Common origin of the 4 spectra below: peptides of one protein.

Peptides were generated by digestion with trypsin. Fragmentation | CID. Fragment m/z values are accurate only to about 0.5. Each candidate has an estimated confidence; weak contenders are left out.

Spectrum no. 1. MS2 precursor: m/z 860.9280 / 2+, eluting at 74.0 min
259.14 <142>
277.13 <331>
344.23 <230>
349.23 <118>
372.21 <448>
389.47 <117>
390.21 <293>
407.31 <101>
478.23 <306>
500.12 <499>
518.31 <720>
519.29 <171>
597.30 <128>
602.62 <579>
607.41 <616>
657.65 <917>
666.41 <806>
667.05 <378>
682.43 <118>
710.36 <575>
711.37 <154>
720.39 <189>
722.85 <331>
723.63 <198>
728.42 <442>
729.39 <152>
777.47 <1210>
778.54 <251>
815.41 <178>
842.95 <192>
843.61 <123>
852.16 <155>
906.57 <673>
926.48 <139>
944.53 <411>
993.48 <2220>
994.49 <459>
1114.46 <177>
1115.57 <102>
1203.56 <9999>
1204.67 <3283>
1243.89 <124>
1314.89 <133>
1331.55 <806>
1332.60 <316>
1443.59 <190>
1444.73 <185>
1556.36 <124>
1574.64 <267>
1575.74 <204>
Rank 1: EFIQPISEGIEEAMK (confidence 0.99)
Ions assigned:
m/z 349.23: y3+
m/z 478.23: y4+
m/z 607.41: y5+
m/z 720.39: y6+
m/z 777.47: y7+
m/z 906.57: y8+
m/z 993.48: y9+
m/z 1203.56: y11+
m/z 602.62: y11++
m/z 1331.55: y12+
m/z 666.41: y12++
m/z 722.85: y13++
m/z 277.13: b2+
m/z 390.21: b3+
m/z 518.31: b4+
m/z 728.42: b6+
m/z 815.41: b7+
m/z 944.53: b8+
m/z 1574.64: b14+
m/z 657.65: y12-H2O++
m/z 259.14: b2-H2O+
m/z 372.21: b3-H2O+
m/z 500.12: b4-H2O+
m/z 597.30: b5-H2O+
m/z 710.36: b6-H2O+
m/z 926.48: b8-H2O+
m/z 519.29: b4+ iso1
m/z 729.39: b6+ iso1
m/z 778.54: y7+ iso1
m/z 994.49: y9+ iso1
m/z 1204.67: y11+ iso1
m/z 1332.60: y12+ iso1
m/z 1575.74: b14+ iso1

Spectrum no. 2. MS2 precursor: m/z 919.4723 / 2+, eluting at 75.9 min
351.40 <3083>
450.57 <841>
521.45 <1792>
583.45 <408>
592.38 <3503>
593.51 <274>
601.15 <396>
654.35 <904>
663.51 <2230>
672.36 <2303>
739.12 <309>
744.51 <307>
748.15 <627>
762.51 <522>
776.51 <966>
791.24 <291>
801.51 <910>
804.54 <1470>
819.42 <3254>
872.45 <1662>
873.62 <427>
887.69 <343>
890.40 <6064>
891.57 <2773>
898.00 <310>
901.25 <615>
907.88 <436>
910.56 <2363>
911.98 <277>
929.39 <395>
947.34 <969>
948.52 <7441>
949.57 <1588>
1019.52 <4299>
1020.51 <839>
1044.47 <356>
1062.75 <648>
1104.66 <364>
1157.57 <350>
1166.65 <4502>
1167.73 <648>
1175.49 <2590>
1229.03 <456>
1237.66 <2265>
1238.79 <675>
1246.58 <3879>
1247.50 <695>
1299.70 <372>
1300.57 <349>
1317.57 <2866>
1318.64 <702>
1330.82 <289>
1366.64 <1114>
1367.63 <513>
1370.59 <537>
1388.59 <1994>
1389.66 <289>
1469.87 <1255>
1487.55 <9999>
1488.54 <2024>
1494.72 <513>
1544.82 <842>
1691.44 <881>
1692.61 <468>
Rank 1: TEIQEAFAGDIAAAVGFK (confidence 0.99)
Ions assigned:
m/z 351.40: y3+
m/z 450.57: y4+
m/z 521.45: y5+
m/z 592.38: y6+
m/z 663.51: y7+
m/z 776.51: y8+
m/z 948.52: y10+
m/z 1019.52: y11+
m/z 1166.65: y12+
m/z 1237.66: y13+
m/z 1366.64: y14+
m/z 1494.72: y15+
m/z 748.15: y15++
m/z 804.54: y16++
m/z 601.15: b5+
m/z 672.36: b6+
m/z 819.42: b7+
m/z 890.40: b8+
m/z 947.34: b9+
m/z 1175.49: b11+
m/z 1246.58: b12+
m/z 1317.57: b13+
m/z 1388.59: b14+
m/z 1487.55: b15+
m/z 1544.82: b16+
m/z 583.45: b5-H2O+
m/z 654.35: b6-H2O+
m/z 801.51: b7-H2O+
m/z 872.45: b8-H2O+
m/z 929.39: b9-H2O+
m/z 1044.47: b10-H2O+
m/z 1157.57: b11-H2O+
m/z 1299.70: b13-H2O+
m/z 1370.59: b14-H2O+
m/z 1469.87: b15-H2O+
m/z 910.56: parent-H2O++
m/z 593.51: y6+ iso1
m/z 949.57: y10+ iso1
m/z 1020.51: y11+ iso1
m/z 1167.73: y12+ iso1
m/z 1238.79: y13+ iso1
m/z 1247.50: b12+ iso1
m/z 1318.64: b13+ iso1
m/z 1367.63: y14+ iso1
m/z 1389.66: b14+ iso1
m/z 1488.54: b15+ iso1

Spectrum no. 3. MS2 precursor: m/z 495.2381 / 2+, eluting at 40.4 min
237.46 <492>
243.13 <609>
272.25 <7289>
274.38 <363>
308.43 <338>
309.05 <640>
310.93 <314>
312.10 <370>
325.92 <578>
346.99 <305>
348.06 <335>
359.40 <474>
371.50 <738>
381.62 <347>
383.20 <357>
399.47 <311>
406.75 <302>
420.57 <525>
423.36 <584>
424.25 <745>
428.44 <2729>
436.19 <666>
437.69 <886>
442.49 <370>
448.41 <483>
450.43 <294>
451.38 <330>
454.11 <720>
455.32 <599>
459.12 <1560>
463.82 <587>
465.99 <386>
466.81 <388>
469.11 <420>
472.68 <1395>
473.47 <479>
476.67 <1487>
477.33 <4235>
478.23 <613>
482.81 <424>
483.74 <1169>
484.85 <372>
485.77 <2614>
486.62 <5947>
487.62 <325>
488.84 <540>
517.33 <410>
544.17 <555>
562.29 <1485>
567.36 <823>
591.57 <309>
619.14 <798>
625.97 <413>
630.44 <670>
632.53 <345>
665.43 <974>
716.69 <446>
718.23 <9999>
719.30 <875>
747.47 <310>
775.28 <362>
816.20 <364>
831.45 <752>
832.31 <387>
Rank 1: (pyro)-QADTYGVPR (confidence 0.90)
Ions assigned:
m/z 272.25: y2+
m/z 428.44: y4+
m/z 562.29: b5+
m/z 718.23: b7+
m/z 544.17: b5-H2O+
m/z 486.62: parent-H2O++
m/z 719.30: b7+ iso1

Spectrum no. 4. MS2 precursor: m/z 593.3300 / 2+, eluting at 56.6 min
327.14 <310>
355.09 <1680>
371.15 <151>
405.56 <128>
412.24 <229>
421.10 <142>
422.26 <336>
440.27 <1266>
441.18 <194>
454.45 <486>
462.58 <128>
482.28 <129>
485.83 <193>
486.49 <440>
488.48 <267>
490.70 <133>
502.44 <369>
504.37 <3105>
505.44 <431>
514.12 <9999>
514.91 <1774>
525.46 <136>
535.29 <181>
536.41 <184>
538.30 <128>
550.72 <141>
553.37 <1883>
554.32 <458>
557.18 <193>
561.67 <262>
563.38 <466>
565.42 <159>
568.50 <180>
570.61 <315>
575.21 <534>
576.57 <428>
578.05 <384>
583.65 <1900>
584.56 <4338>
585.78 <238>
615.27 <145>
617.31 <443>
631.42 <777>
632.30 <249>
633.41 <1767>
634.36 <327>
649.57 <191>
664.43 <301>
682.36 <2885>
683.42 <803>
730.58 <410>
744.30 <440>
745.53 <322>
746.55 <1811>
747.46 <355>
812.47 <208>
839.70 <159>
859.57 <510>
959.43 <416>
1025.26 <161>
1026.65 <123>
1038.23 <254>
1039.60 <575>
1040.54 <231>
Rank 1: ASPALLEPIM(ox)K (confidence 0.99)
Ions assigned:
m/z 504.37: y4+
m/z 633.41: y5+
m/z 746.55: y6+
m/z 859.57: y7+
m/z 514.12: y9++
m/z 327.14: b4+
m/z 440.27: b5+
m/z 553.37: b6+
m/z 682.36: b7+
m/z 1039.60: b10+
m/z 422.26: b5-H2O+
m/z 664.43: b7-H2O+
m/z 584.56: parent-H2O++
m/z 441.18: b5+ iso1
m/z 505.44: y4+ iso1
m/z 554.32: b6+ iso1
m/z 634.36: y5+ iso1
m/z 683.42: b7+ iso1
m/z 747.46: y6+ iso1
m/z 1040.54: b10+ iso1

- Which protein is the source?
  Elongation factor G (fusA, A0A1M5ZRX4, Butyrivibrio fibrisolvens).

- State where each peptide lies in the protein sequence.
  QADTYGVPR (135-143), TEIQEAFAGDIAAAVGFK (375-392), EFIQPISEGIEEAMK (549-563), ASPALLEPIMK (609-619).

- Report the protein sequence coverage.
  They cover 8% of the protein, 53 of its 706 residues.